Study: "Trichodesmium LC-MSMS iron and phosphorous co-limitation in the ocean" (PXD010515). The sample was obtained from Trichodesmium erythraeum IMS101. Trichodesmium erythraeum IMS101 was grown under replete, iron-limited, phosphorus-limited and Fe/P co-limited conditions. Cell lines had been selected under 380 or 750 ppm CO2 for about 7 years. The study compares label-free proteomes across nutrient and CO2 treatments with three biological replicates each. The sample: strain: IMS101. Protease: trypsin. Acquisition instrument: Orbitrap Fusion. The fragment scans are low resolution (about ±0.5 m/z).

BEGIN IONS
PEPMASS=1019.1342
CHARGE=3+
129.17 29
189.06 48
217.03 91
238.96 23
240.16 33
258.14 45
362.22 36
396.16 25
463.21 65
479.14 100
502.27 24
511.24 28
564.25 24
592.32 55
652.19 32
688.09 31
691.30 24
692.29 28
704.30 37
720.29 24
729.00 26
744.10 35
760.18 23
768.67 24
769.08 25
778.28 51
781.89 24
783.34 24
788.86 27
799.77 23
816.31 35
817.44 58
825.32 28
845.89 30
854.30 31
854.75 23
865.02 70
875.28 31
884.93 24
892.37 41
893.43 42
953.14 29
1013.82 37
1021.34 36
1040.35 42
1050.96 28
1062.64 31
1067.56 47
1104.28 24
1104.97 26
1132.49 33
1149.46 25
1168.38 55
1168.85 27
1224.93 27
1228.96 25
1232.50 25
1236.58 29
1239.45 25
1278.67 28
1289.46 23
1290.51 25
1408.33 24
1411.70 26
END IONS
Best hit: SEFDIQKEEEIGNEEEEKNSEVTSQK 0.99
Calculated monoisotopic mass: 3054.3789 Da | Bond coverage: 17 of 25 | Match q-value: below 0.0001 | Protein: Methyltransferase type 11 (Tery_1479, Q115Q6) | Organism: Trichodesmium erythraeum | Measured neutral mass: 3054.381 Da
Marked peaks:
y1-H2O or y2-H2O++	129.17
a2	189.06
b2	217.03
y2-NH3	258.14
y3	362.22
y4	463.21
b4	479.14
y9++	511.24
b5	592.32
y6	691.30
a6	692.29
y12++	704.30
b6	720.29
y13++	769.08
y7	778.28
b14++	825.32
y15++	854.30
b22+++	865.02
y8	892.37
y18++	1040.35
y19++	1104.97
y10-NH3	1132.49
y10	1149.46
y20++	1168.38
y21++	1232.50
y11	1278.67
y22++	1289.46